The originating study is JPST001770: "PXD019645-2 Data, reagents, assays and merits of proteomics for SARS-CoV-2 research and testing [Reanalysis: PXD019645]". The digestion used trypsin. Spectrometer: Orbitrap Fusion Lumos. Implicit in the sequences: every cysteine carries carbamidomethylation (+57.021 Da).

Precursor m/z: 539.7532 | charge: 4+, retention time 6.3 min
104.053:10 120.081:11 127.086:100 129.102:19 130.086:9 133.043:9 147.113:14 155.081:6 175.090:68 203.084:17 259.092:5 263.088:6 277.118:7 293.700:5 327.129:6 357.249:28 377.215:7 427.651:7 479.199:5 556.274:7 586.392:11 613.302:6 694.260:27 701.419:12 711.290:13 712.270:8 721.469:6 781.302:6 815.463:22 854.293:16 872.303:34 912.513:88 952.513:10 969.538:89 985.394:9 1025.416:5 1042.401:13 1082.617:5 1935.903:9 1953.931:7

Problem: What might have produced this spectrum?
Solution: AMEEMHGQCLGPNDTKPIK
Reliability: 0.99

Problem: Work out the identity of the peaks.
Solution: 127.086 internal-GP-CO, 969.538 y9, 912.513 y8, 175.090 a2, 357.249 y3, 815.463 y7, 129.102 y1-H2O, 203.084 b2, 147.113 y1, 701.419 y6, 586.392 y5, 952.513 y9-NH3, 104.053 imm M, 1935.903 y17-H2O, 130.086 y1-NH3, 133.043 imm C(cam), 556.274 internal-PNDTK, 155.081 internal-GP, 327.129 internal-PND, 259.092 internal-EE, 1082.617 y10, 293.700 y5²⁺

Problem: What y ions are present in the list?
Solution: y1, y3, y5, y6, y7, y8, y9 and y10.